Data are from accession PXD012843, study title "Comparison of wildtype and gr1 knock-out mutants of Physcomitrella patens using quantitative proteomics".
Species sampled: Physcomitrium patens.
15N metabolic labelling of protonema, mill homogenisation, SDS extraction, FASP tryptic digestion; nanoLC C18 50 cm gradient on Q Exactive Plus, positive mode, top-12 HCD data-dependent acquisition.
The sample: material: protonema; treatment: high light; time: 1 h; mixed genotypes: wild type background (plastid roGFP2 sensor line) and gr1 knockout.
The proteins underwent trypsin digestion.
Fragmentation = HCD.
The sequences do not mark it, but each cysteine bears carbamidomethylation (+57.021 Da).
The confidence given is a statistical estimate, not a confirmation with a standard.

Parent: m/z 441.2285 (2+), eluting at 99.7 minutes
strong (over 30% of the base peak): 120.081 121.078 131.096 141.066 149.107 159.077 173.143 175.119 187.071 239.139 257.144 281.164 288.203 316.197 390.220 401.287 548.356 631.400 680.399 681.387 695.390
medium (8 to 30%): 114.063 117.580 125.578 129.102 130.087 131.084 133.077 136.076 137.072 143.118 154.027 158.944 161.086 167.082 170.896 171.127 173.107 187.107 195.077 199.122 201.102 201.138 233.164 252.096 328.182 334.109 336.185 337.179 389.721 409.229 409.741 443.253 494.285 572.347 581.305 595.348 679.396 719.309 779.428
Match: GEM[+15.9949]FLLR
ID confidence: 90%
Calculated mass: 880.4477 Da
Mass error: -5.9 ppm
Bonds covered: 5 of 6
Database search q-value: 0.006
Protein match: Large ribosomal subunit protein uL29c (LOC112292477, A0A2K1JDX7)
Organism: Physcomitrium patens
Fragment ions: 175.119 = y1 | 288.203 = y2 | 401.287 = y3 | 548.356 = y4 | 695.390 = y5 | 187.071 = b2 | 334.109 = b3 | 159.077 = a2 | 409.229 = prec-CH4SO++ | 120.081 = immonium F